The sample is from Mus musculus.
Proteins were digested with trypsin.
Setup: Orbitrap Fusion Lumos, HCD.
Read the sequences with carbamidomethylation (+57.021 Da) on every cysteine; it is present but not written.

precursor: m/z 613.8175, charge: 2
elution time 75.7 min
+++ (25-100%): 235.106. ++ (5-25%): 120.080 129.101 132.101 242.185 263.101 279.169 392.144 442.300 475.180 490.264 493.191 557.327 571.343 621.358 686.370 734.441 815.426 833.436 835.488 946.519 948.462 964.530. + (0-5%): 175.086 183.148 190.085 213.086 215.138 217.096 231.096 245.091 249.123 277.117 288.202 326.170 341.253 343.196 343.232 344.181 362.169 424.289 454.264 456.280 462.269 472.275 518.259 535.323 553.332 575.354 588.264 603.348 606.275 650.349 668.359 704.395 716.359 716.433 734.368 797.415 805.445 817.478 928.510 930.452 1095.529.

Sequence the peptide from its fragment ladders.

A precursor at m/z 613.8175 with charge 2+ means a neutral mass of 1225.620 Da.

y ladder from the C-terminus, baseline water + proton = 19.018:
y1 132.101: +113.083 = L/I
y2 279.169: +147.068 = F
y? 621.358: +342.189 = a mass that would fit R + W
y? 734.441: +113.083 = L/I
y? 835.488: +101.047 = T
y? 964.530: +129.042 = E
Delta mass, final y ion to intact peptide (MH+): 262.10 = a mass that would fit D + F, or M + M

We read the b series from the N-terminus, starting from a proton (1.007):
b2 263.101: +262.094 = a mass that would fit D + F, or M + M
b3 392.144: +129.043 = E
b4 493.191: +101.047 = T
b5 606.275: +113.084 = L/I
b6 734.368: +128.093 = K
b7 833.436: +99.068 = V
b8 948.462: +115.026 = D
b9 1095.529: +147.067 = F
From the last b ion to the whole peptide (MH+, less water): 113.09 = L/I

Reading, N- to C-terminus: {262.094}ETLKVDFL (unresolved stretches are given as masses). Any L could be I.

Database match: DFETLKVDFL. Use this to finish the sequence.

The gap of 262.094 is DF, calculated 262.095.
Peptide mass: 1225.623 Da (calculated).

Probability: 0.99
Matched peaks: imm(F) (120.080); y_1 (132.101); internal-ET-H2O (213.086); internal-TL (215.138); internal-ET (231.096); a_2 (235.106); internal-LK (242.185); b_2-H2O (245.091); internal-FE-CO (249.123); b_2 (263.101); internal-FE (277.117); y_2 (279.169); internal-ETL-H2O (326.170); internal-LKV (341.253); internal-KVD (343.196); internal-TLK (343.232); internal-ETL (344.181); internal-VDF (362.169); b_3 (392.144); internal-TLKV (442.300); internal-LKVD (456.280); internal-ETLK (472.275); b_4-H2O (475.180); internal-KVDF (490.264); b_4 (493.191); b_5-H2O (588.264); y_5-H2O (603.348); b_5 (606.275); y_5 (621.358); b_6-H2O (716.359); y_6-H2O (716.433); b_6 (734.368); y_6 (734.441); a_7 (805.445); b_7-H2O (815.426); y_7-H2O (817.478); b_7 (833.436); y_7 (835.488); b_8-H2O (930.452); y_8-H2O (946.519); b_8 (948.462); y_8 (964.530); b_9 (1095.529)